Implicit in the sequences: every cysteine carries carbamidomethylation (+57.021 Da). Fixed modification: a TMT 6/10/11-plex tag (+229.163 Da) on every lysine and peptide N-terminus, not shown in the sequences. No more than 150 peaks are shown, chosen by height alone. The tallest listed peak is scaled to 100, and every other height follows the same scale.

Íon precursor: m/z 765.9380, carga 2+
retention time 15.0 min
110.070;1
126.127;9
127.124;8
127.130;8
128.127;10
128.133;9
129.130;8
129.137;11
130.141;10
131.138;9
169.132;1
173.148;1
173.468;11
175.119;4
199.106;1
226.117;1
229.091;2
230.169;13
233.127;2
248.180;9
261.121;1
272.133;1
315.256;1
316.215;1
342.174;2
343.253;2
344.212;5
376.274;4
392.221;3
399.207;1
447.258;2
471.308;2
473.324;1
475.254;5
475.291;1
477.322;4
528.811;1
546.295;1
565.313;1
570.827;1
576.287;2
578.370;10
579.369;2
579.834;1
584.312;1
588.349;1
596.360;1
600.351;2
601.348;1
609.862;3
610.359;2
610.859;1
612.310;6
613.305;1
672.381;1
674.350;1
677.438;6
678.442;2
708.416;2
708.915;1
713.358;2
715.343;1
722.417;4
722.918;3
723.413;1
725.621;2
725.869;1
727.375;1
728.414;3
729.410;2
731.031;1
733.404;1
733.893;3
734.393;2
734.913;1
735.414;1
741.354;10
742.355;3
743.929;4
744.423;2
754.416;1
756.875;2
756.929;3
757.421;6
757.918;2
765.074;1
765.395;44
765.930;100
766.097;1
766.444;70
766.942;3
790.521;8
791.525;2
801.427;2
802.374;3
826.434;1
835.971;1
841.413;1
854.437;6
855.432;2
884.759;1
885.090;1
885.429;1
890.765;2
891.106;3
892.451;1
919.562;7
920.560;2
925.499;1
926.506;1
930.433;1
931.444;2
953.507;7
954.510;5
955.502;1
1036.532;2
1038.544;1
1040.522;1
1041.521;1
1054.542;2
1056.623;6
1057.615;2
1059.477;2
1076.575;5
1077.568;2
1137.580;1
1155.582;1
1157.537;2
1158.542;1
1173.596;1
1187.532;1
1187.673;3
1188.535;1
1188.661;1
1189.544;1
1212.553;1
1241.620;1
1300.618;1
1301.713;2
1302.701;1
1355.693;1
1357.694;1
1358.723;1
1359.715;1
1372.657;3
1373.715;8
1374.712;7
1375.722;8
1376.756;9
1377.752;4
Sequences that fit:
1) NMHELVTTK (99%)
Chemical formula: C61[13C]8H117N15[15N]2O19S | Share of listed intensity explained: 34% | Bonds covered: 8 of 8 | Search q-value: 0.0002 | Protein match: DNA-directed RNA polymerase subunit (CTHT_0009270, G0S099) | Species: Chaetomium thermophilum | Precursor neutral mass: 1529.861 Da | Residues whose order the peaks leave open: none
Labelled peaks:
- 110.07: imm H
- 126.13: reporter
- 127.12: reporter
- 127.13: reporter
- 128.13: reporter
- 128.13: reporter
- 129.13: reporter
- 129.14: reporter
- 130.14: reporter
- 131.14: reporter
- 230.17: cleaved tag
- 316.22: a1
- 344.21: b1
- 376.27: y1
- 447.26: a2
- 475.25: b2
- 477.32: y2
- 528.81: y7^2+
- 578.37: y3
- 579.37: y3 M+1
- 584.31: a3
- 612.31: b3
- 677.44: y4
- 678.44: y4 M+1
- 713.36: a4
- 741.35: b4
- 742.36: b4 M+1
- 756.93: prec-18^2+
- 757.42: prec-17^2+
- 757.92: prec-17^2+ M+1
- 790.52: y5
- 791.53: y5 M+1
- 854.44: b5
- 855.43: b5 M+1
- 919.56: y6
- 920.56: y6 M+1
- 953.51: b6
- 954.51: b6 M+1
- 1056.62: y7
- 1137.58: b8-18
- 1187.67: y8

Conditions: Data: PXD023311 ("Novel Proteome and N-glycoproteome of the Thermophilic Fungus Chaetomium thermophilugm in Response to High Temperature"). Organism of origin: Thermochaetoides thermophila. Enzymatic digestion was performed using trypsin. Fragmentation by HCD; spectra measured on Q Exactive Plus.